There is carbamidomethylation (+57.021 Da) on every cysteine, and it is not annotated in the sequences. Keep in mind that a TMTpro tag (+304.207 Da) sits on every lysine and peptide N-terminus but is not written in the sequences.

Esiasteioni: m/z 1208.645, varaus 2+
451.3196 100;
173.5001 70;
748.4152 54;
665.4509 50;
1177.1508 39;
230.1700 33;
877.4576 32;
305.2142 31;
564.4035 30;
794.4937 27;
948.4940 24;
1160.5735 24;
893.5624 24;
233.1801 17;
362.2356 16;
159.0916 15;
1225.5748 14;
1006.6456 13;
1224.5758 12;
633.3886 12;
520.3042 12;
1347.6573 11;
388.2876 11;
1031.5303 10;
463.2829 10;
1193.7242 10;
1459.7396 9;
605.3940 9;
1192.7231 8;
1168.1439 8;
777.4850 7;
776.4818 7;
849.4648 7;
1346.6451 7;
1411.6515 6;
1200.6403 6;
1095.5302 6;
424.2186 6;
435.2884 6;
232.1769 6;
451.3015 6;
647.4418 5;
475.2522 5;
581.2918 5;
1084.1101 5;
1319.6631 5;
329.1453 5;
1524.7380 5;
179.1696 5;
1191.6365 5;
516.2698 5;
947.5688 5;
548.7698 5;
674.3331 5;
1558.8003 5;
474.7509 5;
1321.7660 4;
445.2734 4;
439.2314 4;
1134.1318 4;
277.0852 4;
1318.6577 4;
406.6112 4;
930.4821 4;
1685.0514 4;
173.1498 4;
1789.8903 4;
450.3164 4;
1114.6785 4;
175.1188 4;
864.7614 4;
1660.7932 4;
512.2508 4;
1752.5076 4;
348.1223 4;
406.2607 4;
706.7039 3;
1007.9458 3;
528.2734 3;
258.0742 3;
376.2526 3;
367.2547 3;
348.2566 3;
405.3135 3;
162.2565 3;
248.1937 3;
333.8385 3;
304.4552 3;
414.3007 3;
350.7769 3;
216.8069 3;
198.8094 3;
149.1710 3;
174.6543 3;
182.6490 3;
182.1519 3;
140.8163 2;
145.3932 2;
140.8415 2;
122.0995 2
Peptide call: GTGLDEAM[+15.9949]EWLVETLK
Confidence: 99%
Modifications: oxidation on M8; Share of listed intensity explained: 59%; Taxon: Rattus norvegicus; Order taken from the database: none
Annotated peaks: 159.0916 imm. W; 277.0852 M[+15.9949]E internal; 305.2142 tag ion; 348.1223 EAM[+15.9949] internal; 362.2356 b1; 435.2884 a2; 445.2734 b2-H2O; 451.3196 y1; 463.2829 b2; 520.3042 b3; 564.4035 y2; 605.3940 a4; 633.3886 b4; 647.4418 y3-H2O; 665.4509 y3; 748.4152 b5; 776.4818 y4-H2O; 794.4937 y4; 849.4648 a6; 877.4576 b6; 893.5624 y5; 930.4821 b7-H2O; 948.4940 b7; 1006.6456 y6; 1031.5303 b8-CH4SO; 1095.5302 b8; 1160.5735 b9-CH4SO; 1192.7231 y7; 1193.7242 y7 isotope; 1224.5758 b9; 1225.5748 b9 isotope; 1321.7660 y8; 1346.6451 b10-CH4SO; 1459.7396 b11-CH4SO; 1558.8003 b12-CH4SO

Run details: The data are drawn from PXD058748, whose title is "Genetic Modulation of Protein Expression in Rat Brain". Source organism: Rattus norvegicus. Experimental condition: material: whole brain. Digestion: trypsin. Instrument: Orbitrap Fusion; fragmentation: HCD.